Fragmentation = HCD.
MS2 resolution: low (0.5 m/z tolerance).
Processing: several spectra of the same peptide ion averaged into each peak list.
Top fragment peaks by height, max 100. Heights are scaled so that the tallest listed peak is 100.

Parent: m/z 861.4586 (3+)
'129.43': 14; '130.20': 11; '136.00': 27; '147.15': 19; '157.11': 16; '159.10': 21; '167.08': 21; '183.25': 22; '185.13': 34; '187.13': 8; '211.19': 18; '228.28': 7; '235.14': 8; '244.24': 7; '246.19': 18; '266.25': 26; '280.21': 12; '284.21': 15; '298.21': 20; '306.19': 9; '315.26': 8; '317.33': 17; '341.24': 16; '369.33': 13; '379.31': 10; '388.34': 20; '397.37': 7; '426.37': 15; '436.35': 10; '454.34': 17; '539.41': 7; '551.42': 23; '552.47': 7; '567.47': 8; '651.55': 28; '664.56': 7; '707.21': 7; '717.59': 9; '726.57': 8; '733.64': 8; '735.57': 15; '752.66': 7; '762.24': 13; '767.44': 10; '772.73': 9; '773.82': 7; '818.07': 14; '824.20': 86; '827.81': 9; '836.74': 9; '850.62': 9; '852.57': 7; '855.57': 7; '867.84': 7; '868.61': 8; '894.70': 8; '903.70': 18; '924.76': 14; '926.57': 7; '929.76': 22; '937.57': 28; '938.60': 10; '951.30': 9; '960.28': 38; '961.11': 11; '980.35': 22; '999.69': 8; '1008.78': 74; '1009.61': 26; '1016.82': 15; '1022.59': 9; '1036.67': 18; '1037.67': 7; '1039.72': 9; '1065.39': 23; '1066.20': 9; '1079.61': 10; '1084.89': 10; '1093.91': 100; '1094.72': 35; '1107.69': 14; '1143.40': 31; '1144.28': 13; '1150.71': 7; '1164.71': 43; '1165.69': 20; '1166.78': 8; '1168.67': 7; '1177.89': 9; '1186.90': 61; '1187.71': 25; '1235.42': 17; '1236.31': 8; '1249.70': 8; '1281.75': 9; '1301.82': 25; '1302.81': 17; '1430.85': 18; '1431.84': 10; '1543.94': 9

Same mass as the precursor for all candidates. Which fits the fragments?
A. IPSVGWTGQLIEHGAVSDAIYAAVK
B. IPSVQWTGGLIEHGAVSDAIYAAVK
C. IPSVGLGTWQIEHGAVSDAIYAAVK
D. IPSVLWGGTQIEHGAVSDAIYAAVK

Option C.

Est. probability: 0.99
Assigned peaks:
y1+ +K	147.15
y2+ +V	246.19
y3+ +A	317.33
y4+ +A	388.34
y5+ +Y	551.42
y6+ +I	664.56
y7+ +A	735.57
y8+ +D	850.62
y9+ +S	937.57
y10+ +V	1036.67
y11+ +A	1107.69
y12+ +G	1164.71
y13+ +H	1301.82
y13++	651.55
y14+ +E	1430.85
y15+ +I	1543.94
y15++	772.73
y16++ +Q	836.74
y17++ +W	929.76
y18++ +T	980.35
y19++ +G	1008.78
y20++ +L	1065.39
y21++ +G	1093.91
y22++ +V	1143.40
y23++ +S	1186.90
y24++ +P	1235.42
b2+ +IP	211.19
b3+ +S	298.21
b4+ +V	397.37
b5+ +G	454.34
b6+ +L	567.47
b10+	1039.72
b12+ +IE	1281.75
b18++	924.76
b19++ +A	960.28
b20++ +I	1016.82
y2-H2O+	228.28
y19-H2O++	999.69
b3-H2O+	280.21
b4-H2O+	379.31
b5-H2O+	436.35
b10-NH3+	1022.59
b19-H2O++	951.30
a2+	183.25
a4+	369.33
a6+	539.41
precursor-H2O+++	855.57
immonium W	159.10
y5+ 13C	552.47
y9+ 13C	938.60
y10+ 13C	1037.67
y12+ 13C	1165.69
y13+ 13C	1302.81
y14+ 13C	1431.84